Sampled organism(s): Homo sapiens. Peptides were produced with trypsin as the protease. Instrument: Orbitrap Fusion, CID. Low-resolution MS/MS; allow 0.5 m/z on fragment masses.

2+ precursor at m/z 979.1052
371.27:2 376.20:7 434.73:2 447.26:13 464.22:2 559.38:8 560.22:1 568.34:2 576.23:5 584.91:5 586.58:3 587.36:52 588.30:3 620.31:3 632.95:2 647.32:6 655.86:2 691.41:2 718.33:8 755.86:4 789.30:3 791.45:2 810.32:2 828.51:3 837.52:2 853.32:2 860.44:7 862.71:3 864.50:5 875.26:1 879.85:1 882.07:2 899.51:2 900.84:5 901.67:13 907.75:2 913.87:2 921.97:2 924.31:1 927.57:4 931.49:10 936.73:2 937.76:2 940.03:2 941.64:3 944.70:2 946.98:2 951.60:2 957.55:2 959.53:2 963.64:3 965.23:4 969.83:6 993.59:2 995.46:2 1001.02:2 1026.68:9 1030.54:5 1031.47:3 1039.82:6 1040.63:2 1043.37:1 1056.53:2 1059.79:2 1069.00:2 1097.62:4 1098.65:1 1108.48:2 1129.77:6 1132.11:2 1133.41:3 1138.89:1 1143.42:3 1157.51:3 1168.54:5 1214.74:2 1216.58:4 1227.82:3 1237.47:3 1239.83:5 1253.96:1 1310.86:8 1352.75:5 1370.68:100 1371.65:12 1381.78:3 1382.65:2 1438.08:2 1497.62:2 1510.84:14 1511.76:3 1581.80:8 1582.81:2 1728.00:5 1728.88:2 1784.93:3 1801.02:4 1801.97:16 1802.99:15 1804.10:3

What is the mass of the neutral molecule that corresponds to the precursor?
First m/z − 1.00728, then × 2: 1956.196 Da.

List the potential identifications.
1. (+229.16)-K(+229.16)PGSVVAAAAAEAK(+229.16) 99%

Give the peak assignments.
| m/z | ion |
|---|---|
| 376.20 | y1 |
| 447.26 | y2 |
| 576.23 | y3 |
| 647.32 | y4 |
| 718.33 | y5 |
| 789.30 | y6 |
| 860.44 | y7 |
| 931.49 | y8 |
| 1030.54 | y9 |
| 1216.58 | y11 |
| 1370.68 | y13 |
| 587.36 | b1 |
| 828.51 | b4 |
| 927.57 | b5 |
| 1026.68 | b6 |
| 1097.62 | b7 |
| 1168.54 | b8 |
| 1239.83 | b9 |
| 1310.86 | b10 |
| 1381.78 | b11 |
| 1510.84 | b12 |
| 1581.80 | b13 |
| 1352.75 | y13-H2O |
| 559.38 | a1 |
| 588.30 | b1 13C |
| 1031.47 | y9 13C |
| 1098.65 | b7 13C |
| 1371.65 | y13 13C |
| 1382.65 | b11 13C |
| 1511.76 | b12 13C |
| 1582.81 | b13 13C |

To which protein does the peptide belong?
Methyl-CpG-binding protein 2 (MECP2, P51608), residues 271 to 284.

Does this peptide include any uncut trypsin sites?
The peptide contains none.